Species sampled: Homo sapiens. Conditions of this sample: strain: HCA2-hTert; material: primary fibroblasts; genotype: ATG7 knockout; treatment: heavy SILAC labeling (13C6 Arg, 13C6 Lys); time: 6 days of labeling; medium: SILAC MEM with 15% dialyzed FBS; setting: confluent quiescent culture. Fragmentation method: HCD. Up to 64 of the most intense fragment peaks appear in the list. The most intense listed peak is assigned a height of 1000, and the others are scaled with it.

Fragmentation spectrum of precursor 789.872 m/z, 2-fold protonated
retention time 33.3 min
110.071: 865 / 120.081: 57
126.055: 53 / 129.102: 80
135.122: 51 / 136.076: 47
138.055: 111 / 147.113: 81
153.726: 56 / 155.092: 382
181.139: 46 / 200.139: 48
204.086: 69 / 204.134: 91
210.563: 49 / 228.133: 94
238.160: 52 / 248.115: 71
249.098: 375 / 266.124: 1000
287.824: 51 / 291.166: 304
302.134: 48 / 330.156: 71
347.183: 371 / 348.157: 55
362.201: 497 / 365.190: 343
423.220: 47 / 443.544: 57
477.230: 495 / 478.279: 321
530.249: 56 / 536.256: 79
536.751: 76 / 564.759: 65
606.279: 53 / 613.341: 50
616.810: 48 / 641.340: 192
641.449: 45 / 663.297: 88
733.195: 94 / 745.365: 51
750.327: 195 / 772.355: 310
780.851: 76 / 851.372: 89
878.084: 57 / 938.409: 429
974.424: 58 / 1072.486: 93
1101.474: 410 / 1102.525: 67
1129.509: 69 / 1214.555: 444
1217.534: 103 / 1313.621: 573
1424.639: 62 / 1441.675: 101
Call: HQVLYSTSGEN[+0.9840]ASGK
Reliability: very high, 99%
Theoretical neutral mass: 1577.7322 Da | Explained intensity: 77% | From protein: Myoferlin (MYOF, Q9NZM1) | Protein positions: 794-808 | Precursor neutral mass: 1577.729 Da | Order not fixed by the main ion series: none
Peak labels: b2 = 266.124; immonium H = 110.071; y13 = 1313.621; y4 = 362.201; y5 = 477.230; y12 = 1214.555; y10 = 938.409; y11 = 1101.474; b2-NH3 = 249.098; b3-H2O = 347.183; b3 = 365.190; b4 = 478.279; y3 = 291.166; y8 = 750.327; b5 = 641.340; b11 = 1217.534; y14 = 1441.675; internal QV = 228.133; y2 = 204.134; y9 = 851.372; y7 = 663.297; y1 = 147.113; y1-H2O = 129.102; b2-H2O = 248.115; b10 = 1102.525; y14-NH3 = 1424.639; y6 = 606.279; a5 = 613.341; internal QV-CO = 200.139; immonium Y = 136.076